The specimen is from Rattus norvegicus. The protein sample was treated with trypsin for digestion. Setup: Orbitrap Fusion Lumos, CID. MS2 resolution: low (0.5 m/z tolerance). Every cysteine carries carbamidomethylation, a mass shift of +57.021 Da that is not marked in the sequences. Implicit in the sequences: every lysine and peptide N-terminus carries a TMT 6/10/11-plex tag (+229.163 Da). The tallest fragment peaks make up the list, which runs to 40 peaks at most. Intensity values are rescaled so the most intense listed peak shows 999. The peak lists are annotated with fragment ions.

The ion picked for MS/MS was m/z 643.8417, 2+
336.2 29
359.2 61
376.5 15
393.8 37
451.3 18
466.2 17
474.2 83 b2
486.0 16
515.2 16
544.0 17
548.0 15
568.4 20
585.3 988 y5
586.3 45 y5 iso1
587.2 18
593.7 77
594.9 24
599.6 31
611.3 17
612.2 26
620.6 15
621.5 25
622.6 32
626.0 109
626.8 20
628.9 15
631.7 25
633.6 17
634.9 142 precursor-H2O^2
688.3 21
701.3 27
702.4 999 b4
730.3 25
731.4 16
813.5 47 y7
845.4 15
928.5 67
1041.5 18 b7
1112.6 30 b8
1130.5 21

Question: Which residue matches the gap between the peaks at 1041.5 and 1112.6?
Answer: The observed gap, 71.1, agrees with the residue mass of alanine (A), 71.0.

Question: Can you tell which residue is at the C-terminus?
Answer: Arginine, i.e. R.

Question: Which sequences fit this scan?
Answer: EDIDPELAR
Assignment confidence: 99%
Other candidates: nothing close

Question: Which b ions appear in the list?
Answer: b2, b4, b7 and b8.